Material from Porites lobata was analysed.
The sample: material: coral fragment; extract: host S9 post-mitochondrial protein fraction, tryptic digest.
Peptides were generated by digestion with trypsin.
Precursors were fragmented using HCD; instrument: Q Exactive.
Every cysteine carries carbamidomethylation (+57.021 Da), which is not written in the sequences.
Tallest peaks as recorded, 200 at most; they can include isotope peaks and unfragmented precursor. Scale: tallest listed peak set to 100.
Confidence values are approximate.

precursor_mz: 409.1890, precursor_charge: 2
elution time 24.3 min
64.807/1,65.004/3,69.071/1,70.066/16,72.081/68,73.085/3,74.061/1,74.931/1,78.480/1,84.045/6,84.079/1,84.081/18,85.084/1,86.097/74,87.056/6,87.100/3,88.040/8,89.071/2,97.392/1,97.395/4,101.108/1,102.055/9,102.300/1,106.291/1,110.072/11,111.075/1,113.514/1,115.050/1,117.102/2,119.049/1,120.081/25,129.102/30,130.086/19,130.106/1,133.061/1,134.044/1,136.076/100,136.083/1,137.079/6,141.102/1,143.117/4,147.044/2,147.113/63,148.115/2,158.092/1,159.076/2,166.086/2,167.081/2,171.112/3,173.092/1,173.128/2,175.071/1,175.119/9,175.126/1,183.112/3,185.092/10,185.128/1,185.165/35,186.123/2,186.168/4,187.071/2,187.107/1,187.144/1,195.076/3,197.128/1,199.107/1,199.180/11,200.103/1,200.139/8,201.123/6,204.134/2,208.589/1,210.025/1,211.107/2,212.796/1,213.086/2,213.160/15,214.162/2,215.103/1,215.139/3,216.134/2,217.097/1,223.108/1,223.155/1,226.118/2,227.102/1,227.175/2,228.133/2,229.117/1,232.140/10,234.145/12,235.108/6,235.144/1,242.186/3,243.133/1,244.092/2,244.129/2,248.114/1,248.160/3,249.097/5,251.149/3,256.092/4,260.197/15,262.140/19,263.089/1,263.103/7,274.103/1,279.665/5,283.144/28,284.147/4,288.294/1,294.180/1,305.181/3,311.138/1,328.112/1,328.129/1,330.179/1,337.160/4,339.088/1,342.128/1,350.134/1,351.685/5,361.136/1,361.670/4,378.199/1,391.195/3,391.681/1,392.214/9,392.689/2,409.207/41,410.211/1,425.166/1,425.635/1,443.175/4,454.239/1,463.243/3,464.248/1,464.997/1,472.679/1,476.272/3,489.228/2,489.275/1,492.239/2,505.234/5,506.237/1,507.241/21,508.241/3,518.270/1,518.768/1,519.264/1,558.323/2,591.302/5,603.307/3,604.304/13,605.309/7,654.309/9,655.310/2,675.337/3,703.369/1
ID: YFDSASK
Est. probability: 99%
Mods: none; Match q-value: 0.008; Order taken from the database: none
Interpreted peaks: 84.081 imm K-NH3 | 85.084 imm K-NH3 iso1 | 88.040 imm D | 101.108 imm K | 120.081 imm F | 129.102 y1-H2O | 130.086 y1-NH3 | 130.106 y1-H2O iso1 | 136.076 imm Y | 137.079 imm Y iso1 | 147.113 y1 | 148.115 y1 iso1 | 216.134 y2-H2O | 234.145 y2 | 256.092 int(DSA-H2O) | 274.103 int(DSA) | 283.144 a2 | 284.147 a2 iso1 | 305.181 y3 | 311.138 b2 | 350.134 int(FDS) | 361.136 int(DSAS) | 392.214 y4 | 489.228 y5-H2O | 507.241 y5 | 508.241 y5 iso1 | 654.309 y6 | 655.310 y6 iso1